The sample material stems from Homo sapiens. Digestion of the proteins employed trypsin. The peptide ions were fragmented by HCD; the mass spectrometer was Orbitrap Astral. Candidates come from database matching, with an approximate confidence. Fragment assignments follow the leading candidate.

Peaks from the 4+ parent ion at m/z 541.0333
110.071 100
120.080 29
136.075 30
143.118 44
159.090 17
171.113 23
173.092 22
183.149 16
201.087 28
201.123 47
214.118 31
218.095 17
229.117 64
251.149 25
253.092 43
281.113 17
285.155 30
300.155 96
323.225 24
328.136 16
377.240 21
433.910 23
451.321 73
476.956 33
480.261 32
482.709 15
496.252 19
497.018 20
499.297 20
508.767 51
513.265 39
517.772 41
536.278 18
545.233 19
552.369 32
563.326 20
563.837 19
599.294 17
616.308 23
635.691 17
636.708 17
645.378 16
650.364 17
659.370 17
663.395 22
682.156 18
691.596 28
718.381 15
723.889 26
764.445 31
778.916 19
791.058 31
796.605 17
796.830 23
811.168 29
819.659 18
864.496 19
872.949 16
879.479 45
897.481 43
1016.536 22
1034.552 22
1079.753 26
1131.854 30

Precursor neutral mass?
In daltons, 2160.104, from (m/z − 1.00728) × 4.

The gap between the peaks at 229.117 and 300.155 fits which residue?
Observed 71.038, residue mass 71.037, matched to alanine (A).

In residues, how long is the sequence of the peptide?
17 residues in total.

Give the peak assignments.
  110.071 immonium H
  143.118 internal AV-CO
  171.113 internal AV
  173.092 internal EA-CO
  201.087 internal EA
  201.123 a2
  214.118 internal VN
  229.117 b2
  251.149 internal IH
  253.092 internal HD
  285.155 internal AVN
  300.155 b3
  451.321 y1
  508.767 y6-H2O^2+
  513.265 b5
  517.772 y6^2+
  552.369 y2
  650.364 y9-H2O^2+
  659.370 y9^2+
  663.395 y3-H2O
  723.889 y10^2+
  764.445 y4-H2O
  872.949 y13-H2O^2+
  879.479 y5-H2O
  897.481 y5
  1016.536 y6-H2O
  1034.552 y6

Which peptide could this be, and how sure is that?
* VEAVNMAEGIIHDTETK(tmtpro) - 0.99

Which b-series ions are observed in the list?
b2, b3 and b5.

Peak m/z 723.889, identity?
m/z: 723.889 | Ion: y10^2+ | Description: the last 10 residues (EGIIHDTETK), charge 2+

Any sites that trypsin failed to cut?
Count: 0.

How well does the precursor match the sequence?
Error in ppm: -0.8 (calculated m/z 541.0337).